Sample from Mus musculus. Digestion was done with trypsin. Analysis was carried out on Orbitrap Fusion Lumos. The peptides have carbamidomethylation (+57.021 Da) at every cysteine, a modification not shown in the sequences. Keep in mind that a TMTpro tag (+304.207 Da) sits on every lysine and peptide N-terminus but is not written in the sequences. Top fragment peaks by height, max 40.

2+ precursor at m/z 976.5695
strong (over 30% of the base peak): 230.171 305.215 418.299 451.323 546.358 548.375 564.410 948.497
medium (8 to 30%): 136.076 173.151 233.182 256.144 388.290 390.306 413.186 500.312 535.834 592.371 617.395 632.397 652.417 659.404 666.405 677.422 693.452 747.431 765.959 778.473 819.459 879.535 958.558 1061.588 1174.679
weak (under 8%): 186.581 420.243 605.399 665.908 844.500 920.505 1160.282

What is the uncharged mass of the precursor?
First m/z − 1.00728, then × 2: 1951.124 Da.

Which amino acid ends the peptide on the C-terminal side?
K, lysine.

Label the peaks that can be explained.
305.215 → whole tag
390.306 → a1
418.299 → b1
451.323 → y1
546.358 → b2
548.375 → y2
617.395 → b3
659.404 → y3-H2O
677.422 → y3
778.473 → y4
819.459 → b5
920.505 → a6
948.497 → b6
1061.588 → b7
1174.679 → b8

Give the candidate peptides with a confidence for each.
LQASDELLTEPK (0.99)

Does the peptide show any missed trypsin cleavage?
No missed cleavages.

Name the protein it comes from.
RAD50-interacting protein 1 (Rint1, Q8BZ36), residues 277 to 288.

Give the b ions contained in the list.
b1, b2, b3, b5, b6, b7 and b8.